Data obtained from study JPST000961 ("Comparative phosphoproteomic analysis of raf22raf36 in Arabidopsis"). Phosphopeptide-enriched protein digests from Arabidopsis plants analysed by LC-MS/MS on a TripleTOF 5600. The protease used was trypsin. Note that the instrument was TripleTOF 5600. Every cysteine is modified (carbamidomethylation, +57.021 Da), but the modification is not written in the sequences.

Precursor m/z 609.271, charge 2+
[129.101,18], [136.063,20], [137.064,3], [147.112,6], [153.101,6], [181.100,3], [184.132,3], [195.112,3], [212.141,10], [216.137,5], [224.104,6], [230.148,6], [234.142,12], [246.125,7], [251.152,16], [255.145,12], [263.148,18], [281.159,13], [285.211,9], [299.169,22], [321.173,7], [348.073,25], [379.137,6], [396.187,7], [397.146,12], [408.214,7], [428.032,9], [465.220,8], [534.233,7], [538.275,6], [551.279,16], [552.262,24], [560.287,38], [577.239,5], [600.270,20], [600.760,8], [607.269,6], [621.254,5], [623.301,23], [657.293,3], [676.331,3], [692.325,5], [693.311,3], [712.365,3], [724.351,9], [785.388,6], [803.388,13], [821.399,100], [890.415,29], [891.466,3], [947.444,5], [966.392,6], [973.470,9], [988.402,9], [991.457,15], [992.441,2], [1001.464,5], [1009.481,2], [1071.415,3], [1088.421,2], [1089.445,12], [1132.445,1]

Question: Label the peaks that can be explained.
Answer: 129.101 y1-18, 147.112 y1, 212.141 b2-18, 216.137 y2-18, 230.148 b2, 234.142 y2, 299.169 b3-98, 321.173 y3, 379.137 b3-18, 397.146 b3, 408.214 y4, 552.262 y6, 560.287 p-98^2, 577.239 b5-18, 600.270 p-18^2, 600.760 p-17^2, 623.301 y7, 712.365 b8-98, 724.351 y8, 803.388 y9-18, 821.399 y9, 890.415 y10-98, 966.392 b10-18, 973.470 b11-98, 988.402 y10, 991.457 y11-98, 1071.415 b11, 1089.445 y11

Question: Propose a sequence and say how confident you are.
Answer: KTS(ph)PTAGSSSSK
Reliability: secure

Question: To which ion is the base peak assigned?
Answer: m/z 821.399 is due to y9, that is, the last 9 residues (PTAGSSSSK), charge 1+.

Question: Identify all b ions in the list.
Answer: b2, b3 and b11.

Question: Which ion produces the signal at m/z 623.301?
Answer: That peak, m/z 623.301, is y7: the last 7 residues (AGSSSSK), charge 1+.

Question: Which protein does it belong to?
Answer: DEK domain-containing chromatin-associated protein 3 (DEK3, Q9SUA1), residues 485 to 496 (other genes whose proteins hold it: 4).